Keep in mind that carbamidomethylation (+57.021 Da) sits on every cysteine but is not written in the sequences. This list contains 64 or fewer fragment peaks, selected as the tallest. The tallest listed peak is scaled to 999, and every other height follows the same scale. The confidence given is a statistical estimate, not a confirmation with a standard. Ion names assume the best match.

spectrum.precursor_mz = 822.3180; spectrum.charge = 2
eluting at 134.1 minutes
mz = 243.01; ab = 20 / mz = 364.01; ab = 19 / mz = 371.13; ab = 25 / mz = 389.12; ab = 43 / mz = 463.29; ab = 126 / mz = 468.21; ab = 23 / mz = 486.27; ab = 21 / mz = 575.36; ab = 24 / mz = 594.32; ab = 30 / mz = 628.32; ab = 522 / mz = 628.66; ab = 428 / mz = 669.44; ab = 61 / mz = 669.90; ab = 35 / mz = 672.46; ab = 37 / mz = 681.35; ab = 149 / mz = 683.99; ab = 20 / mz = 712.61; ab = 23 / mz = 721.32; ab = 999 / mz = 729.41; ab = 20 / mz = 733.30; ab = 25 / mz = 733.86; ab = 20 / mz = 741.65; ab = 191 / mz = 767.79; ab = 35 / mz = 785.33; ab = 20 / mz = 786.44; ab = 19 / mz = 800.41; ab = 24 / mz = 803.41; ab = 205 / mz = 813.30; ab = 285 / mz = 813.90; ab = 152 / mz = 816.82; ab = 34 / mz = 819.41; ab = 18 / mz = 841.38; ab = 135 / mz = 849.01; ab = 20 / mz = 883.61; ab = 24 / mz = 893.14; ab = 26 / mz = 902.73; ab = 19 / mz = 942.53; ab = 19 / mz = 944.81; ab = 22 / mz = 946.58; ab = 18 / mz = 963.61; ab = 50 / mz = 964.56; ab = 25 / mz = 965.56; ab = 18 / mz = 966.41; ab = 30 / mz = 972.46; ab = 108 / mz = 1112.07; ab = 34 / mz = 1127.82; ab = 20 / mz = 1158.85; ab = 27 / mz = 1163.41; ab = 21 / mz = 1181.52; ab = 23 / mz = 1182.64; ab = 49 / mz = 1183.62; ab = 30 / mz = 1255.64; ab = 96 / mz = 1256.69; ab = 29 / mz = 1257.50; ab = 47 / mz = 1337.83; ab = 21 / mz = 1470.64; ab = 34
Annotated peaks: {"y3 +CQR": 463.29, "y4 +M": 594.32, "y5 +S": 681.35, "y6 +C": 841.38, "y7 +M": 972.46, "y9 +PW": 1255.64, "y9++": 628.32, "y10++ +W": 721.32, "b3 +SDW": 389.12, "b4 +P": 486.27, "b5 +W": 672.46, "b6 +M": 803.41, "b9 +CSM": 1181.52, "b3-H2O": 371.13, "b4-H2O": 468.21, "b6-H2O": 785.33, "b9-H2O": 1163.41, "precursor-H2O++": 813.30, "y9 isotope": 1256.69}
Peptide candidates:
1) SDWPWMCSMCQR 99%
Mods: only the fixed ones; Calculated monoisotopic mass: 1642.6149 Da; Error: +4.0 ppm; Bond coverage: 8 of 11; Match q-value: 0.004; From protein: Oxidoreductase (DSCO28_12570, A0A5K7ZII2); Measured neutral mass: 1642.621 Da

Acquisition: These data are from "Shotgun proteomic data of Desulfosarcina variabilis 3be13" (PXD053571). Origin (species): Desulfosarcina variabilis str. Montpellier. Desulfosarcina variabilis 3be13, a sulfate-reducing bacterium, was grown on different organic substrates and analysed by shotgun proteomics. The design compares protein abundance across substrate adaptation conditions with biological replicates. The sample: strain: 3be13; material: cell pellet. Protease for the digest: trypsin. Spectra were acquired on Bruker Daltonics amaZon series. Fragment masses are of low resolution, good to about 0.5 m/z.